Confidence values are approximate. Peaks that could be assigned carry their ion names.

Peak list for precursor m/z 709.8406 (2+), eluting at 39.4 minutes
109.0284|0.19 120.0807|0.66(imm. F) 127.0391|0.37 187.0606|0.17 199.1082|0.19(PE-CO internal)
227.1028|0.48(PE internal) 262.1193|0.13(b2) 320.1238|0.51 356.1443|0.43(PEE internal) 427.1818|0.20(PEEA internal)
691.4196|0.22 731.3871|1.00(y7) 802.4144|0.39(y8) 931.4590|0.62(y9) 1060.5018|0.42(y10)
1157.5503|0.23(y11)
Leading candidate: FNPEEAPSGMLAR (high, 90%)
Error: +0.5 ppm
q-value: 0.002
Order not fixed by the main ion series: F1-N2, P7-R13

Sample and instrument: The protease here was trypsin. Acquired on Q Exactive.